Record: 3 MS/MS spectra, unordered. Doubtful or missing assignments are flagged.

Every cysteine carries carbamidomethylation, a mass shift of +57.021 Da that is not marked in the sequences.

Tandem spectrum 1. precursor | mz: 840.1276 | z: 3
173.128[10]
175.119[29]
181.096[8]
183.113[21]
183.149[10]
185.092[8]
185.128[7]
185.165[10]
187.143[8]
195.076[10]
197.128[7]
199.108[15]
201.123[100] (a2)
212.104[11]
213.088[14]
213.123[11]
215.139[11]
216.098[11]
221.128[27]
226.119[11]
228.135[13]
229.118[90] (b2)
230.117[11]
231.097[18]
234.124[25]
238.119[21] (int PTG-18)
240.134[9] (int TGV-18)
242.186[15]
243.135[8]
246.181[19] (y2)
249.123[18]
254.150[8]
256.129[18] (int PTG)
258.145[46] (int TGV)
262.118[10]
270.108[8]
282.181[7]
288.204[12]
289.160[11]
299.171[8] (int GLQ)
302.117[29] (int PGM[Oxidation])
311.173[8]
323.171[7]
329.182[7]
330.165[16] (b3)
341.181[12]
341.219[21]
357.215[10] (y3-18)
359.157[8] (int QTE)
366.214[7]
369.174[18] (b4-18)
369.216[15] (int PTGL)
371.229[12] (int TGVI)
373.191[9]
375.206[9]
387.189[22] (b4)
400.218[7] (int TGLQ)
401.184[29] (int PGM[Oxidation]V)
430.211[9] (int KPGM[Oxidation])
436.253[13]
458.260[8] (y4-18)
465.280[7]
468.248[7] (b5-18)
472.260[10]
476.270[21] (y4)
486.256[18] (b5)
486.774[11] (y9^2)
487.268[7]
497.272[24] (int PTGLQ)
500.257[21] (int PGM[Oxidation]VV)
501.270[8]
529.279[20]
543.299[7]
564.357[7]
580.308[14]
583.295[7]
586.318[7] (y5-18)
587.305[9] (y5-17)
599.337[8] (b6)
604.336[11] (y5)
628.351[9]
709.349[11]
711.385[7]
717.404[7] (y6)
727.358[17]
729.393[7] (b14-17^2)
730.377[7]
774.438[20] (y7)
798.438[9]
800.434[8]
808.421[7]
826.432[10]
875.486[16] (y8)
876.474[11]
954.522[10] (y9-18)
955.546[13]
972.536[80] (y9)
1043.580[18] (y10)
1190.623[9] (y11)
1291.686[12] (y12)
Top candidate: VETGVIKPGM[Oxidation]VVTFAPTGLQTEVK selected as M+1
Match probability: 0.70
Also possible: VETGVIKP[Oxidation]GMVVTFAPTGLQTEVK selected as M+1 (0.25)
The doubt is over which residue is modified.

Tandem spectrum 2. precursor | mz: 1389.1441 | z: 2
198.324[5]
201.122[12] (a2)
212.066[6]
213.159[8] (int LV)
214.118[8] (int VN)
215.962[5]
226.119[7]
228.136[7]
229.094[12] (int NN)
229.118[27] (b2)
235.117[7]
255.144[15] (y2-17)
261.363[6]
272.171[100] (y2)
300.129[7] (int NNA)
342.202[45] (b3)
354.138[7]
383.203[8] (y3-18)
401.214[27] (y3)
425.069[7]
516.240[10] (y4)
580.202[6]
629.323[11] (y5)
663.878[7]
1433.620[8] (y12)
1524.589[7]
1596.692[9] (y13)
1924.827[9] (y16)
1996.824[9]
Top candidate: IDILVNNAAEQYECGSVEE[Methyl]IDEPR
Match probability: 0.15
Also possible: IDILVNNAAEQYE[Methyl]CGSVEEIDEPR (0.10); IDILVNNAAEQYECGSVE[Methyl]EIDEPR (0.10); something else (0.65)
The doubt is over which residue is modified.

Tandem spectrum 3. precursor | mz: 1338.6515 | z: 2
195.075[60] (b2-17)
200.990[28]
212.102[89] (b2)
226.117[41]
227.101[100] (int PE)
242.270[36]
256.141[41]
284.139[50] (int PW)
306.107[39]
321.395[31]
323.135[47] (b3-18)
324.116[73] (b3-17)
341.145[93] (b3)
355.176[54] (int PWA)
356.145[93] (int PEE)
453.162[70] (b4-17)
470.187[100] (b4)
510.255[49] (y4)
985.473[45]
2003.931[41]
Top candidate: NPEEIPWASTGADIIVESTGVFTDK
Match probability: 0.60
Also possible: something else (0.40)

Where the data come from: Protein cleavage by trypsin. Tandem mass spectra were obtained by HCD.